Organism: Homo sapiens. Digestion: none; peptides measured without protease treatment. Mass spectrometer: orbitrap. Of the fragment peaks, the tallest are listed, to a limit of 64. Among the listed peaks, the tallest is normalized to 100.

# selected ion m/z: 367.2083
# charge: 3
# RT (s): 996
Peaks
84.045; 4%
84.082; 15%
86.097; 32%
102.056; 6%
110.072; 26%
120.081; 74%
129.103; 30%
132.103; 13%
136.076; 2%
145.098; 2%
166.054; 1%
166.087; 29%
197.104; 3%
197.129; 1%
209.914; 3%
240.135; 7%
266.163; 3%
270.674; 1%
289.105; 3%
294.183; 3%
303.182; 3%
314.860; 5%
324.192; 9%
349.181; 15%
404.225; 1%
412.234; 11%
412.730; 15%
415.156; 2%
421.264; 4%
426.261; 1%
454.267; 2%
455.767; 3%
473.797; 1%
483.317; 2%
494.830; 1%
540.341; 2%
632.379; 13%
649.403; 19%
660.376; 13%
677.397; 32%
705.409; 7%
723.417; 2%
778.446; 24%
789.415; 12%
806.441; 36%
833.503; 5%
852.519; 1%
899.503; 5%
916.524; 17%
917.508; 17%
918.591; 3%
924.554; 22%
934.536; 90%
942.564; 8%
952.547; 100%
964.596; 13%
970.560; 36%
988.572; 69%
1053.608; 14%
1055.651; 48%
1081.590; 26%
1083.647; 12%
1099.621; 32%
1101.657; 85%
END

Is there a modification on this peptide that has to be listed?
No, none.

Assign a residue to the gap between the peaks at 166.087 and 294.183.
The step is 128.096; lysine (K) has residue mass 128.095 and matches it.

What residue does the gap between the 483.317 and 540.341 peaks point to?
Here the gap is 57.024, a match for glycine (G) with its residue mass of 57.021.

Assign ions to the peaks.
| m/z | ion |
|---|---|
| 166.087 | y1 |
| 294.183 | y2 |
| 483.317 | b4 |
| 540.341 | b5 |
| 270.674 | b5²⁺ |
| 677.397 | b6 |
| 806.441 | b7 |
| 934.536 | b8 |
| 197.104 | b2-NH3 |
| 660.376 | b6-NH3 |
| 789.415 | b7-NH3 |
| 916.524 | b8-H2O |
| 917.508 | b8-NH3 |
| 649.403 | a6 |
| 778.446 | a7 |
| 1099.621 | precursor |
| 84.045 | E-H2O immonium |
| 84.082 | K-NH3 immonium |
| 86.097 | L/I immonium |
| 102.056 | E immonium |
| 110.072 | H immonium |
| 120.081 | F immonium |

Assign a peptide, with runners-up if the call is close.
GRLRGHEKF
Confidence: 98%

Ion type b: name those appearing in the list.
b4, b5, b6, b7 and b8.

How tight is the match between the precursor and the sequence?
Calculation gives m/z 367.2088, hence an error of -1.4 ppm.

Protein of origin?
Integrin alpha-6 (ITGA6, P23229), residues 177 to 185.